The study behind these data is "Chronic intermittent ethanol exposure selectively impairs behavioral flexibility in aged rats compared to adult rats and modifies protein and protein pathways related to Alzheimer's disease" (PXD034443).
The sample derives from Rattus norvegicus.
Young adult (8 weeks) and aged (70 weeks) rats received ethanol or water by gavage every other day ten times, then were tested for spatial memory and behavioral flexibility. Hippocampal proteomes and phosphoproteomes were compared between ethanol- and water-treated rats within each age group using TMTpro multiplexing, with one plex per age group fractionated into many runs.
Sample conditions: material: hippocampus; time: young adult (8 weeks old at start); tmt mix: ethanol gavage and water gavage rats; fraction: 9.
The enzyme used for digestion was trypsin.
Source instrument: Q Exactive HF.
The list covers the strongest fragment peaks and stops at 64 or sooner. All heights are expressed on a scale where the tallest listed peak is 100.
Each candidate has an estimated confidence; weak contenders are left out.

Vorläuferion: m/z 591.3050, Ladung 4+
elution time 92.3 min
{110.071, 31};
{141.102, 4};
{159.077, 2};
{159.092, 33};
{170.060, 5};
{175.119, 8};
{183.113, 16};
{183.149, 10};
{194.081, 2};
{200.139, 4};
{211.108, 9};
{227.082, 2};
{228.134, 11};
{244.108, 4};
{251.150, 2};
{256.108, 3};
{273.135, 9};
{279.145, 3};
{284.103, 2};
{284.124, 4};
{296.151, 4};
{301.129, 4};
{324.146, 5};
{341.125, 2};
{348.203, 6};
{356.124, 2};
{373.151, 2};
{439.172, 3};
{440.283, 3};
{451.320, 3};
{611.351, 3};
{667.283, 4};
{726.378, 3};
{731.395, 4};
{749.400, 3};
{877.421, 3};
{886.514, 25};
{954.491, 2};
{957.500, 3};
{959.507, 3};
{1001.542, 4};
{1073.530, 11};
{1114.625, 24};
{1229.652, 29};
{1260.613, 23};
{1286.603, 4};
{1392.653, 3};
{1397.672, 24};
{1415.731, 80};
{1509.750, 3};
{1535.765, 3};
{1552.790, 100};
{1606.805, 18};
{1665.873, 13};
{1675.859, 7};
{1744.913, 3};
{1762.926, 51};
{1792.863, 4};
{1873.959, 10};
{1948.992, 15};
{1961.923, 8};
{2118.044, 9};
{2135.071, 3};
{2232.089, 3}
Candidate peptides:
  [TMTpro]-LNWGEPIHWDLDMYIR [0.85]
  none of these [0.15]
Modified residues: a TMTpro tag on the N-terminus
Chemical formula: C104[13C]7H161N25[15N]2O28S
Precursor error: +0.4 ppm
Share of listed intensity explained: 33%
Neutral mass: 2361.191 Da
Order taken from the database: L1-P6, H8-D10, D12-I15
Peak assignments:
{110.071, 31} (imm H);
{141.102, 4} (?);
{159.077, 2} (?);
{159.092, 33} (imm W);
{170.060, 5} (?);
{175.119, 8} (y1);
{183.113, 16} (?);
{183.149, 10} (?);
{194.081, 2} (?);
{200.139, 4} (?);
{211.108, 9} (?);
{227.082, 2} (?);
{228.134, 11} (?);
{244.108, 4} (?);
{251.150, 2} (?);
{256.108, 3} (?);
{273.135, 9} (?);
{279.145, 3} (?);
{284.103, 2} (?);
{284.124, 4} (internal-GEP);
{296.151, 4} (?);
{301.129, 4} (?);
{324.146, 5} (?);
{341.125, 2} (?);
{348.203, 6} (internal-PIH);
{356.124, 2} (?);
{373.151, 2} (internal-WGE);
{439.172, 3} (internal-HWD);
{440.283, 3} (?);
{451.320, 3} (?);
{611.351, 3} (?);
{667.283, 4} (?);
{726.378, 3} (?);
{731.395, 4} (?);
{749.400, 3} (?);
{877.421, 3} (?);
{886.514, 25} (?);
{954.491, 2} (?);
{957.500, 3} (?);
{959.507, 3} (?);
{1001.542, 4} (b6);
{1073.530, 11} (?);
{1114.625, 24} (b7);
{1229.652, 29} (?);
{1260.613, 23} (?);
{1286.603, 4} (?);
{1392.653, 3} (?);
{1397.672, 24} (?);
{1415.731, 80} (?);
{1509.750, 3} (?);
{1535.765, 3} (b10-NH3);
{1552.790, 100} (b10);
{1606.805, 18} (?);
{1665.873, 13} (b11);
{1675.859, 7} (?);
{1744.913, 3} (?);
{1762.926, 51} (?);
{1792.863, 4} (?);
{1873.959, 10} (?);
{1948.992, 15} (?);
{1961.923, 8} (?);
{2118.044, 9} (?);
{2135.071, 3} (?);
{2232.089, 3} (?)